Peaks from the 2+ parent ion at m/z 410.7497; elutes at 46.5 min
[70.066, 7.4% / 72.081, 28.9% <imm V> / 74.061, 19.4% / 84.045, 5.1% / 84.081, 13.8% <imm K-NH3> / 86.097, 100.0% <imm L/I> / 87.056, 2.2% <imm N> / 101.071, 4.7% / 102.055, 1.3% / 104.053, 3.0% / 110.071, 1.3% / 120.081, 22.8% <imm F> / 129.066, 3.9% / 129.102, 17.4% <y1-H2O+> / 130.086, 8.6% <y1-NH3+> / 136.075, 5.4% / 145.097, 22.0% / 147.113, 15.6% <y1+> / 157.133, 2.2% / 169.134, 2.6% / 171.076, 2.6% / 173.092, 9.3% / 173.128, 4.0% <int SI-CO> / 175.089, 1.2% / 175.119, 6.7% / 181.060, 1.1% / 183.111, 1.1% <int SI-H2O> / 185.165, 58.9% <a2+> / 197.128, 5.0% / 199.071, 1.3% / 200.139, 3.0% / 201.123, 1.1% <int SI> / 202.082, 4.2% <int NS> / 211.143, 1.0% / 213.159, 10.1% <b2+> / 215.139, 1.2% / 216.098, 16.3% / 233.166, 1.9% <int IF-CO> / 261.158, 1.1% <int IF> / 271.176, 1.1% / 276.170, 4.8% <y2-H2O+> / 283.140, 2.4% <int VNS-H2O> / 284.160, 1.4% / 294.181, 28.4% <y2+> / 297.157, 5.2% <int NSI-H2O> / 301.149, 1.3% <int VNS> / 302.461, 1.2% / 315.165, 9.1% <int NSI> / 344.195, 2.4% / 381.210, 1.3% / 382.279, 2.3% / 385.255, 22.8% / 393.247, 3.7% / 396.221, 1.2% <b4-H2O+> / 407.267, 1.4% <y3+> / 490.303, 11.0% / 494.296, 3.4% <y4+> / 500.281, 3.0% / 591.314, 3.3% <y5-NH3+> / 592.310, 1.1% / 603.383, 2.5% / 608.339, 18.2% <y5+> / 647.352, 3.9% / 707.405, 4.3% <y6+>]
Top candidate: LVNSIFK (almost certain, 99%)
Mods: none
Molecular formula: C39H65N9O10
Error: -0.7 ppm
Explained intensity: 67%
Bond coverage: 6 of 6
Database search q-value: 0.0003

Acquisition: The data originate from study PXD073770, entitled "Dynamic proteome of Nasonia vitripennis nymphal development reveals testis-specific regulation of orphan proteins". Species: Nasonia vitripennis. The enzyme used for digestion was trypsin. Measured on Q Exactive HF.